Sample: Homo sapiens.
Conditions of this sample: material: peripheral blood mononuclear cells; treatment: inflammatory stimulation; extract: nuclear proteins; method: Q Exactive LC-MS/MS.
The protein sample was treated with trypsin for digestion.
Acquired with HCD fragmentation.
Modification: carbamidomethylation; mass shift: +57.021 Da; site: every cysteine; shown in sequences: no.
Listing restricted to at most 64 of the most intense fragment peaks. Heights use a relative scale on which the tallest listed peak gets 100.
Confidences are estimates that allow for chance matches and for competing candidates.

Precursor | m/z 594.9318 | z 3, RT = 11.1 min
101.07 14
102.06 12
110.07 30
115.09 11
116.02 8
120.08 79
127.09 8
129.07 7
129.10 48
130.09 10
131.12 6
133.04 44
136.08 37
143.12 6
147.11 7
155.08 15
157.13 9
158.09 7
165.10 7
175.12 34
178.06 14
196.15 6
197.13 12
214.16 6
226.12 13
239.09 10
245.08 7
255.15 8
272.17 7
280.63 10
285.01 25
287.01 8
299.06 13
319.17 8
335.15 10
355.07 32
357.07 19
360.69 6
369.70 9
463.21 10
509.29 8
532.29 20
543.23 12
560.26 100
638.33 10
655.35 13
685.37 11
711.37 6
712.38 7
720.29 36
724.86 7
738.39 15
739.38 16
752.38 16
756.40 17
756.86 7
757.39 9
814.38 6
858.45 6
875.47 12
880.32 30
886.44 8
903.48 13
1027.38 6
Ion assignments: y1 +R 175.12, y2 +C 335.15, y3 +Q 463.21, y4 +P 560.26, y4^2 280.63, y5 +C 720.29, y6 +C 880.32, b5 655.35, b6 +T 756.40, b7 +F 903.48, y1-17 158.09, y4-17 543.23, b4-17 509.29, b4-17^2 255.15, b5-17 638.33, b5-18^2 319.17, b6-18 738.39, b6-17 739.38, b6-18^2 369.70, b7-17 886.44, a1 101.07, a2 214.16, a7 875.47, internal PQ 226.12, imm. E 102.06, imm. F 120.08, imm. C(cam) 133.04
Proposed peptide: QLRQETFCCPQCR (confidence 99%)
Formula: C71H115N25O23S3
Calculated mass: 1781.7760 Da
Backbone bonds with an ion: 8 of 12
Protein: E3 ubiquitin-protein ligase TRIM38 (TRIM38, O00635)
Observed mass: 1781.774 Da
Residues the ladder does not order: Q1-E5